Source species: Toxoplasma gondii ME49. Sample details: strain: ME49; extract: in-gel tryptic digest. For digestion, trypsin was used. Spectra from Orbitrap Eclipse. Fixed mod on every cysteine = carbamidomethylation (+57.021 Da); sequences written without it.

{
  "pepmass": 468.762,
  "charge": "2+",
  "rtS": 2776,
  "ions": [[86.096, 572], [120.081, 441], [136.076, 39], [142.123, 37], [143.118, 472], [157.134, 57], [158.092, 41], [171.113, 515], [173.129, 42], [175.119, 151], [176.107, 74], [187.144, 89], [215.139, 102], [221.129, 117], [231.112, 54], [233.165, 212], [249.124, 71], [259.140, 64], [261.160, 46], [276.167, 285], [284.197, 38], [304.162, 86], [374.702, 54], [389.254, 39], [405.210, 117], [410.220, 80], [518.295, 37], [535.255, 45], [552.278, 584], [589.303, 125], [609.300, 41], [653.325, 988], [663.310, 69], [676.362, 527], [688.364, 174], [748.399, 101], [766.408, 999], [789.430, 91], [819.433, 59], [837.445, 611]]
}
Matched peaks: 766.408 = y6, 653.325 = y5, 837.445 = y7, 552.278 = y4, 86.096 = imm L/I, 171.113 = b2, 143.118 = a2, 120.081 = imm F, 276.167 = y2, 175.119 = y1, 405.210 = y3, 221.129 = int TF-CO, 215.139 = int LT, 748.399 = y6-H2O, 187.144 = int LT-CO, 410.220 = y7-H2O^2+, 249.124 = int TF, 259.140 = y2-NH3, 819.433 = y7-H2O, 231.112 = int TF-H2O, 374.702 = y6-H2O^2+, 535.255 = y4-NH3, 158.092 = y1-NH3, 284.197 = b3
Proposed peptide: VALTFETR (0.99)
Molecular formula: C42H69N11O13
Theoretical neutral mass: 935.5076 Da
Backbone bonds with an ion: 7 of 7